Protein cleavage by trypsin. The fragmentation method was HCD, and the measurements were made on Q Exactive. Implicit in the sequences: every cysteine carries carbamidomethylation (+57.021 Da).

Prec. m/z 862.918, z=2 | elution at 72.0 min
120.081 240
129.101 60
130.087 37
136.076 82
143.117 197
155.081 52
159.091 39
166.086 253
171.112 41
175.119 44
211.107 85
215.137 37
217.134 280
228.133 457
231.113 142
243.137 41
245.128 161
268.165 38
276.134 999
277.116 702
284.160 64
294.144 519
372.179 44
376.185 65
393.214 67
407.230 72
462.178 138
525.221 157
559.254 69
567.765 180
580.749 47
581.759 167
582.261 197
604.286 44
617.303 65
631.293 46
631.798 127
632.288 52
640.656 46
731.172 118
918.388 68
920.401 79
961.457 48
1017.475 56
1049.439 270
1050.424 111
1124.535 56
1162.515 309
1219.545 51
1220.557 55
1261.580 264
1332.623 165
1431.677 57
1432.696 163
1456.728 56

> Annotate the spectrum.
166.086 y1, 294.144 y2, 393.214 y3, 171.112 b2, 268.165 b3, 632.288 b6, 961.457 b8, 1219.545 b10, 1332.623 b11, 1431.677 b12, 276.134 y2-H2O, 277.116 y2-NH3, 376.185 y3-NH3, 143.117 a2, 604.286 a6, 372.179 int EEI, 462.178 int PFGC, 120.081 immonium F, 1220.557 b10 iso1

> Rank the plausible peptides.
GLPFGCSK[GG]EEIVQF
Certainty: confident